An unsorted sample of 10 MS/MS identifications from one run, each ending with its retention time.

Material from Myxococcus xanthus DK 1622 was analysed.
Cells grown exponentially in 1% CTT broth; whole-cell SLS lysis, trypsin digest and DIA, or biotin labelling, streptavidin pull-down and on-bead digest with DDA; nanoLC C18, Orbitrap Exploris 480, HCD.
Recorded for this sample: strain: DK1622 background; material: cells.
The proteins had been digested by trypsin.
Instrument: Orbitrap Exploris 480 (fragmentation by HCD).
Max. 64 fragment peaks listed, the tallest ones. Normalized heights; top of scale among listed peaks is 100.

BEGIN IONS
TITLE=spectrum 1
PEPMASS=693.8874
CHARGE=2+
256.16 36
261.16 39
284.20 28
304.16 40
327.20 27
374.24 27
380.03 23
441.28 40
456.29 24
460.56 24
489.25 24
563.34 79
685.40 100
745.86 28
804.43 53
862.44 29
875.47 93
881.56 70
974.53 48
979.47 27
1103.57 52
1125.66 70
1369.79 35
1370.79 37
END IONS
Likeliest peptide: GILEVADMLAINK (confidence 0.99)
Annotated peaks:
261.16 y(2)
284.20 b(3)
374.24 y(3)
804.43 y(7)
875.47 y(8)
974.53 y(9)
1103.57 y(10)
tR = 36.8 min

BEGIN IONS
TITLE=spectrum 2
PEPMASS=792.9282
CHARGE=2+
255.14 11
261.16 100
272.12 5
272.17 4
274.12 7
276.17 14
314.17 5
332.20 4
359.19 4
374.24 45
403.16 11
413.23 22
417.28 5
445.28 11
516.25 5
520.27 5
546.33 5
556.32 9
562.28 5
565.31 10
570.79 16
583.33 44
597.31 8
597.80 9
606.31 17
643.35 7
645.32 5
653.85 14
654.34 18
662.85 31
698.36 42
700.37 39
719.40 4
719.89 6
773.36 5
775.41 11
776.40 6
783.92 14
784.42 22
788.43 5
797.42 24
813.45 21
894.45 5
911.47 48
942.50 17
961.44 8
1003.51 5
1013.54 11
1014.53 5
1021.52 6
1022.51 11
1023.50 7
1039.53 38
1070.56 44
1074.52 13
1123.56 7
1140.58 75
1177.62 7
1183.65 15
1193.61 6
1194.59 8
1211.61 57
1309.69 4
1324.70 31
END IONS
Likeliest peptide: FLLATQNVDGLHTR (confidence 0.99)
Annotated peaks:
261.16 b(2)
272.12 internal VDG
276.17 y(2)
374.24 b(3)
413.23 y(3)
417.28 a(4)
445.28 b(4)
520.27 y(9)++
546.33 b(5)
562.28 y(10)-NH3++
570.79 y(10)++
583.33 y(5)
597.31 y(11)-H2O++
597.80 y(11)-H2O++ iso1
606.31 y(11)++
653.85 y(12)-H2O++
654.34 y(12)-NH3++
662.85 y(12)++
698.36 y(6)
719.40 y(13)++
719.89 y(13)++ iso1
783.92 prec-H2O++
784.42 prec-NH3++
788.43 b(7)
797.42 y(7)
911.47 y(8)
1021.52 y(9)-H2O
1022.51 y(9)-NH3
1039.53 y(9)
1123.56 y(10)-NH3
1140.58 y(10)
1193.61 y(11)-H2O
1194.59 y(11)-NH3
1211.61 y(11)
1309.69 b(12)
1324.70 y(12)
tR = 23.4 min

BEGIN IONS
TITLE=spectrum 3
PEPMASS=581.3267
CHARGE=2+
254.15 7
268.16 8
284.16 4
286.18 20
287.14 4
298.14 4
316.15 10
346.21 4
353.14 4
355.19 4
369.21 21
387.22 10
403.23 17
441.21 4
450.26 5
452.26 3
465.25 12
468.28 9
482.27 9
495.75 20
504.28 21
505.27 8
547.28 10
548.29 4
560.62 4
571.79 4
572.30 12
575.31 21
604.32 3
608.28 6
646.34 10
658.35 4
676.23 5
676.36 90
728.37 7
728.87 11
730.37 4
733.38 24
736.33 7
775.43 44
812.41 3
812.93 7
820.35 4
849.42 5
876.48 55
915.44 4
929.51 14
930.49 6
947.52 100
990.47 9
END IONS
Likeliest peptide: TLATVTATGQAK (confidence 0.99)
Annotated peaks:
268.16 b(3)-H2O
286.18 b(3)
287.14 internal TGQ
346.21 y(3)
369.21 b(4)-H2O
387.22 b(4)
403.23 y(4)
465.25 y(10)-H2O++
468.28 b(5)-H2O
504.28 y(5)
575.31 y(6)
658.35 y(7)-H2O
676.36 y(7)
775.43 y(8)
876.48 y(9)
929.51 y(10)-H2O
930.49 y(10)-NH3
947.52 y(10)
tR = 13.5 min

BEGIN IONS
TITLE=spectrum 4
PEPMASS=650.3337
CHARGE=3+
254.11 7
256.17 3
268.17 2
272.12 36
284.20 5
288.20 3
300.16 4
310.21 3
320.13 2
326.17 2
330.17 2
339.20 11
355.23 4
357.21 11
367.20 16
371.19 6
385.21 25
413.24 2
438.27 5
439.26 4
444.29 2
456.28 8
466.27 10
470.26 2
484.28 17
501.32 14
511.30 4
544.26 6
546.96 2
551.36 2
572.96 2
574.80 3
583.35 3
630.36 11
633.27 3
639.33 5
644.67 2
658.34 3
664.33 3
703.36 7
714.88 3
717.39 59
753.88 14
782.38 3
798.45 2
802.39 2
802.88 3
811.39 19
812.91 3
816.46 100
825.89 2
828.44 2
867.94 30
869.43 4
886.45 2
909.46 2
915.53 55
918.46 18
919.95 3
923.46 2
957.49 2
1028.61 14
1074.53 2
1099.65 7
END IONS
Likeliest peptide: ITLDTQEQSLRPGMFGR (confidence 0.99)
Annotated peaks:
310.21 b(3)-H2O
574.80 y(10)++
639.33 y(11)++
664.33 y(6)
703.36 y(12)++
753.88 y(13)++
802.39 y(14)-H2O++
802.88 y(14)-NH3++
811.39 y(14)++
867.94 y(15)++
909.46 y(16)-H2O++
918.46 y(16)++
Further peaks fit a co-eluting peptide: EAALVVSEGGVLR, 2+, precursor 650.37. Ions: b(3) 272.12, b(4) 385.21, y(4) 444.29, b(5) 484.28, y(5) 501.32, y(6) 630.36, y(7) 717.39, y(8) 816.46, y(9) 915.53, y(10) 1028.61, y(11) 1099.65
tR = 24.3 min

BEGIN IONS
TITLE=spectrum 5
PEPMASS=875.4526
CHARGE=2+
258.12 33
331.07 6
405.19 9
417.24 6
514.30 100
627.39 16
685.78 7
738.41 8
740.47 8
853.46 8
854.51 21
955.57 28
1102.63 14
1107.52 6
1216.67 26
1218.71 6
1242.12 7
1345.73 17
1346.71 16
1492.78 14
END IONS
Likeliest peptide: AWFENFTNLIPIER (confidence 0.99)
Annotated peaks:
258.12 b(2)
405.19 b(3)
417.24 y(3)
514.30 y(4)
627.39 y(5)
740.47 y(6)
854.51 y(7)
955.57 y(8)
1102.63 y(9)
1216.67 y(10)
1345.73 y(11)
1492.78 y(12)
tR = 40.8 min

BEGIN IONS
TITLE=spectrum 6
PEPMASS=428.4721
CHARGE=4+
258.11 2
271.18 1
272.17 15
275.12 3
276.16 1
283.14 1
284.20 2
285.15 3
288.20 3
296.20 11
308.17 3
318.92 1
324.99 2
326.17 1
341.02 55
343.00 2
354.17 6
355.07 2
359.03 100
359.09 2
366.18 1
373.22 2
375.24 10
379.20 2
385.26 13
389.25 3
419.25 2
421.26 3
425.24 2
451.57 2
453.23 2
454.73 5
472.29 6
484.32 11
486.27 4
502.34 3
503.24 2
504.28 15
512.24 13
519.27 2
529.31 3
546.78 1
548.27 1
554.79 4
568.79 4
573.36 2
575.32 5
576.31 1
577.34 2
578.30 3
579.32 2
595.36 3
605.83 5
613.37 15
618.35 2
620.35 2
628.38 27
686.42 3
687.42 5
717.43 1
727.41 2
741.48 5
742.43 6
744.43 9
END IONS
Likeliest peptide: HGLLKDEDDLAESLR (confidence 0.99)
Annotated peaks:
271.18 y(2)-NH3
288.20 y(2)
308.17 b(3)
375.24 y(3)
421.26 b(4)
454.73 b(8)++
486.27 y(4)-H2O
503.24 b(9)-H2O++
504.28 y(4)
512.24 b(9)++
568.79 b(10)++
575.32 y(5)
tR = 20.8 min

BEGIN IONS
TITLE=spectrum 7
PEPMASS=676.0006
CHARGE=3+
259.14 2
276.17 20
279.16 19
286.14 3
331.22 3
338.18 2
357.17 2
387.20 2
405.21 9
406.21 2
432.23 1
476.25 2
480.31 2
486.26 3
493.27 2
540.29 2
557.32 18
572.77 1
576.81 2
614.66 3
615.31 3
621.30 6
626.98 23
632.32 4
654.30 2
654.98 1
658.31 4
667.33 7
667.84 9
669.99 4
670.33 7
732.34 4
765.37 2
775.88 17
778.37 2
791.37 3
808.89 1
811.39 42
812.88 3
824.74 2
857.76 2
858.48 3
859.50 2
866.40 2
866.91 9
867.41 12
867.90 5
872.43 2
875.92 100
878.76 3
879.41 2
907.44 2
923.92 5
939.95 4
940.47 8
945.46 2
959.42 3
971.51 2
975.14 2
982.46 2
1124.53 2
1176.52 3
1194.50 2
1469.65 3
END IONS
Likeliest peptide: FKEASEAYEVLSDPERR (confidence 0.99)
Annotated peaks:
259.14 b(2)-NH3
276.17 b(2)
279.16 y(4)++
331.22 y(2)
387.20 b(3)-H2O
405.21 b(3)
476.25 b(4)
486.26 y(8)++
540.29 y(4)-NH3
557.32 y(4)
626.98 y(16)+++
632.32 y(10)++
667.84 y(11)++
669.99 prec-H2O+++
670.33 prec-NH3+++
775.88 y(13)++
811.39 y(14)++
866.91 y(15)-H2O++
867.41 y(15)-NH3++
875.92 y(15)++
939.95 y(16)++
tR = 20.4 min

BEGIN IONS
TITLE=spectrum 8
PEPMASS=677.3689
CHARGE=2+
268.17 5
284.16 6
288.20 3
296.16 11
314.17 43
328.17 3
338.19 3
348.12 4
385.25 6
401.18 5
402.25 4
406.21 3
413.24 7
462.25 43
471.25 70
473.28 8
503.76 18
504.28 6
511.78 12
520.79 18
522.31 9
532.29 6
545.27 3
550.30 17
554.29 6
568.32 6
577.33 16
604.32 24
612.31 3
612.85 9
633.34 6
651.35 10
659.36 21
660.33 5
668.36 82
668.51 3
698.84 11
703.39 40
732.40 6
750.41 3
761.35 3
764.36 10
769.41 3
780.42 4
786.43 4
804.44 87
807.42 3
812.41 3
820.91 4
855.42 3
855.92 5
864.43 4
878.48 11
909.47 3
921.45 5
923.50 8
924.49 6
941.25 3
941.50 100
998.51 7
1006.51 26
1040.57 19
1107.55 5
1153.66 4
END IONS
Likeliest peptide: EALVHTVMANLR (confidence 0.99)
Annotated peaks:
288.20 y(2)
296.16 b(3)-H2O
314.17 b(3)
338.19 internal VHT
385.25 a(4)
402.25 y(3)
413.24 b(4)
462.25 y(8)-H2O++
471.25 y(8)++
473.28 y(4)
511.78 y(9)-H2O++
520.79 y(9)++
522.31 a(5)
550.30 b(5)
568.32 y(10)-H2O++
577.33 y(10)++
604.32 y(5)
612.85 y(11)++
651.35 b(6)
668.36 prec-H2O++
703.39 y(6)
732.40 b(7)-H2O
750.41 b(7)
786.43 y(7)-H2O
804.44 y(7)
923.50 y(8)-H2O
941.50 y(8)
1040.57 y(9)
1153.66 y(10)
tR = 24.1 min

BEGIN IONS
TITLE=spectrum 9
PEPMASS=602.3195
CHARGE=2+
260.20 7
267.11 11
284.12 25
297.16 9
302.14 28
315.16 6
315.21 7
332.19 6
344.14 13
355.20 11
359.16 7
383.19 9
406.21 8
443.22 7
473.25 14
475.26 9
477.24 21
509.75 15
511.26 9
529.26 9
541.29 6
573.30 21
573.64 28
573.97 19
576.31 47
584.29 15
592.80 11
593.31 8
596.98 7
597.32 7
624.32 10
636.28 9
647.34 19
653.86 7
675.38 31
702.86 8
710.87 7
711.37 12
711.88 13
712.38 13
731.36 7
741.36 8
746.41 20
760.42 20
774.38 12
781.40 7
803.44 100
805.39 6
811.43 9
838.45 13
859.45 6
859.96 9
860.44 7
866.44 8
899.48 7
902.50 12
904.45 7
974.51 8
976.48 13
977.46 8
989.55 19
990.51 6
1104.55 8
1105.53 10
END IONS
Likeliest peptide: VDSVGAVVASGSR (confidence 0.99)
Annotated peaks:
284.12 b(3)-H2O
302.14 b(3)
315.16 internal SVGA
383.19 b(4)-H2O
406.21 y(4)
477.24 y(5)
511.26 b(6)-H2O
529.26 b(6)
576.31 y(6)
593.31 prec-H2O++
675.38 y(7)
746.41 y(8)
803.44 y(9)
902.50 y(10)
989.55 y(11)
1104.55 y(12)
tR = 16.3 min

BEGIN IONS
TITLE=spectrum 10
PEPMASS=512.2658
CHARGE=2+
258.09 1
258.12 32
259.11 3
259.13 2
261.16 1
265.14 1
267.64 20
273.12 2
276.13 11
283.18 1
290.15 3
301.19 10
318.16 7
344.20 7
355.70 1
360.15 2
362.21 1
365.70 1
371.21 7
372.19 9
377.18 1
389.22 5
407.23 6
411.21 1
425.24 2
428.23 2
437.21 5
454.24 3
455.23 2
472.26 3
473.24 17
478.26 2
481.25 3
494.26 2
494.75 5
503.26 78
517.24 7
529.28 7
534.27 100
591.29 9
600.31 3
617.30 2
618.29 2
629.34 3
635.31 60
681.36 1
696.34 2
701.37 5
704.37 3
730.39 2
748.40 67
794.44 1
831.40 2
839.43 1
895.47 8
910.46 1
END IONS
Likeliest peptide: QFITPFDR (confidence 0.99)
Annotated peaks:
258.12 b(2)-H2O
259.11 b(2)-NH3
261.16 internal FI
267.64 y(4)++
273.12 y(2)-NH3
276.13 b(2)
290.15 y(2)
318.16 y(5)++
344.20 internal FIT-H2O
360.15 internal PFD
362.21 internal FIT
365.70 y(6)-H2O++
371.21 b(3)-H2O
372.19 b(3)-NH3
389.22 b(3)
437.21 y(3)
472.26 b(4)-H2O
473.24 b(4)-NH3
503.26 prec-H2O++
517.24 y(4)-NH3
534.27 y(4)
617.30 y(5)-H2O
618.29 y(5)-NH3
635.31 y(5)
730.39 y(6)-H2O
748.40 y(6)
831.40 b(7)-H2O
895.47 y(7)
tR = 25.6 min